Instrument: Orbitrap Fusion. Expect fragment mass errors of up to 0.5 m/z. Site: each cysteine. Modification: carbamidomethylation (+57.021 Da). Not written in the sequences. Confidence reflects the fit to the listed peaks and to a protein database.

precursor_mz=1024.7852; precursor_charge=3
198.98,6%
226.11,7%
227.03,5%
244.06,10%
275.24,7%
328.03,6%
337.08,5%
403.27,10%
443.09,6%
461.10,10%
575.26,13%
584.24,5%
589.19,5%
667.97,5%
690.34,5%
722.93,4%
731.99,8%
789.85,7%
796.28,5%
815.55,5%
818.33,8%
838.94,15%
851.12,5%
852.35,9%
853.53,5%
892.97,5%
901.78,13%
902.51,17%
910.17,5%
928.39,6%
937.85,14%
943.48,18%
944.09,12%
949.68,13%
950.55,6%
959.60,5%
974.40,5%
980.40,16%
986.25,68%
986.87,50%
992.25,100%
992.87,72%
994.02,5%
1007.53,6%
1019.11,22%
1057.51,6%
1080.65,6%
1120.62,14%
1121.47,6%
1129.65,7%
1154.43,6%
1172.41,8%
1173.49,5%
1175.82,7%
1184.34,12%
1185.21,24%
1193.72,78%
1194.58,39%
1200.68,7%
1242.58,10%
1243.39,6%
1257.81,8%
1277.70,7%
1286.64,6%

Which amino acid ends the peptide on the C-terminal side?
K = lysine.

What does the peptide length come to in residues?
The peptide has 26 residues.

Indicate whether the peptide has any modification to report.
Yes, it carries phosphorylation on S13.

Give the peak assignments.
y2 +KK at 275.24, y3 +K at 403.27, y5 +GD at 575.26, y6 +D at 690.34, y7 +K at 818.33, y12(2+) at 731.99, y19(2+) at 1129.65, y21(2+) +PE at 1242.58, b4 at 461.10, b5 +K at 589.19, b8 +PEI at 928.39, b10 +ED at 1172.41, y17-H3PO4(2+) at 959.60, y19-H3PO4(2+) at 1080.65, y19-H2O(2+) at 1120.62, y20-H2O(2+) at 1185.21, y22-H3PO4(2+) at 1257.81, y22-H3PO4(3+) at 838.94, b2-H2O at 198.98, b3-H2O at 328.03, b4-H2O at 443.09, b10-H2O at 1154.43, b21-H3PO4(2+) at 1200.68, b23-H3PO4(2+) at 1286.64, b25-H3PO4(3+) at 943.48, y15-H3PO4(2+) or b22(3+) at 852.35, y15(2+) or y16-H3PO4(2+) at 901.78, y21-H3PO4(2+) or y20(2+) at 1193.72, p-H3PO4(3+) at 992.25, p-H2O(3+) at 1019.11, b10 isotope at 1173.49

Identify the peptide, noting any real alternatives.
ESEDKPEIEDVGS[+79.9663]DEEEEKKDGDKKK (confidence 99%)

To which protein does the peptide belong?
Heat shock protein HSP 90-alpha (HSP90AA1, P07900), residues 251 to 276.

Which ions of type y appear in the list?
y2, y3, y5, y6, y7, y12, y19 and y21.

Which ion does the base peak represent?
m/z 992.25: p-H3PO4(3+), the whole peptide after loss of phosphoric acid.

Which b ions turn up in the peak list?
b4, b5, b8 and b10.